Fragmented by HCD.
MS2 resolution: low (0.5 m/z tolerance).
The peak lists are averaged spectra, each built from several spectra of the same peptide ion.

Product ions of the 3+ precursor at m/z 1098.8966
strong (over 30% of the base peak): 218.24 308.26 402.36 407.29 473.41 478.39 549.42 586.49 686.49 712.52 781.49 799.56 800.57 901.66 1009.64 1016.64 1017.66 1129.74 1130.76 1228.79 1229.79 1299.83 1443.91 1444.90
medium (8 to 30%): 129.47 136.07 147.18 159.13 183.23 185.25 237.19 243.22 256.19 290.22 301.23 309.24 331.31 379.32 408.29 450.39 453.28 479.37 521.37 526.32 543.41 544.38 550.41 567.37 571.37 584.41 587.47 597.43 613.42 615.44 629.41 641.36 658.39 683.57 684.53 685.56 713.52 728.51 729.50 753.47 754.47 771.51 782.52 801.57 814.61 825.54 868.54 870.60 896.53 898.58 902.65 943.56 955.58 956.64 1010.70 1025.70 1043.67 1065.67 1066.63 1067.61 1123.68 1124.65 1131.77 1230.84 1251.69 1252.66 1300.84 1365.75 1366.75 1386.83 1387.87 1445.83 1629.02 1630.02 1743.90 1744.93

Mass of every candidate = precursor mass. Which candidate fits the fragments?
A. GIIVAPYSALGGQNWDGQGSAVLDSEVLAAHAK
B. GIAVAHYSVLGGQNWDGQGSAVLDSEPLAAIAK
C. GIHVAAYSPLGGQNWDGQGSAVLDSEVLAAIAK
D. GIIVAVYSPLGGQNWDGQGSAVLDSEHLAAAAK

C, peptide GIHVAAYSPLGGQNWDGQGSAVLDSEVLAAIAK. b and y ions matched in the spectrum: 4 for A, 16 for B, 31 for C and 4 for D.

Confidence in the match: 99%
Assigned peaks:
1129.74,y11
799.56,b8
1016.64,y10
1130.76,y11 iso1
308.26,b3
712.52,b7
549.42,b6
1228.79,y12
1443.91,y15
478.39,b5
473.41,y5
901.66,y9
1299.83,y13
407.29,b4
800.57,b8 iso1
1229.79,y12 iso1
1017.66,y10 iso1
586.49,y6
1009.64,b10
402.36,y4
781.49,b8-H2O
218.24,y2
1300.84,y13 iso1
713.52,b7 iso1
685.56,y7
331.31,y3
1386.83,y14
1066.63,b11
1251.69,b13
159.13,imm. W
868.54,a9
290.22,b3-H2O
1010.70,b10 iso1
550.41,b6 iso1
1365.75,b14
902.65,y9 iso1
1252.66,b13 iso1
1123.68,b12
379.32,a4
1067.61,b11 iso1
1629.02,y17
1387.87,y14 iso1
147.18,y1
450.39,a5
1366.75,b14 iso1
782.52,b8-H2O iso1
771.51,a8
587.47,y6 iso1
683.57,b14++
521.37,a6
136.07,imm. Y
1630.02,y17 iso1
1743.90,y18
1744.93,y18 iso1
479.37,b5 iso1
408.29,b4 iso1
1124.65,b12 iso1
814.61,y8
896.53,b9